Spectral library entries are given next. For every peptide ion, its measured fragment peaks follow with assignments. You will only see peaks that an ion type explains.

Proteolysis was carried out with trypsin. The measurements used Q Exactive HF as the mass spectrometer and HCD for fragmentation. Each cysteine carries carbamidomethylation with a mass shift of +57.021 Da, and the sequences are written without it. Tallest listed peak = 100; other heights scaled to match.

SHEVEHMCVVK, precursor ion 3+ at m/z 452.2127
<pre>
(129.102, 100) = y1-H2O
(130.086, 88) = y1-NH3
(133.043, 17) = imm(C(cam))
(147.113, 71) = y1
(173.129, 3) = y3²⁺
(197.103, 19) = a2
(201.123, 18) = internal-EV-CO
(207.088, 8) = b2-H2O
(211.109, 3) = internal-EV-H2O
(225.098, 71) = b2
(228.172, 2) = y2-H2O
(229.120, 3) = internal-EV
(232.112, 10) = internal-CV-CO
(246.181, 14) = y2
(260.106, 8) = internal-CV
(267.108, 8) = internal-HE
(292.078, 7) = internal-MC
(354.141, 16) = b3
(359.176, 2) = internal-CVV
(391.146, 8) = internal-MCV
(495.221, 8) = internal-HEVE
(505.281, 11) = y4
(582.256, 14) = b5
(636.321, 9) = y5
(719.306, 11) = b6
(773.380, 7) = y6
(850.354, 4) = b7
(902.425, 3) = y7
</pre>
Probability: 99%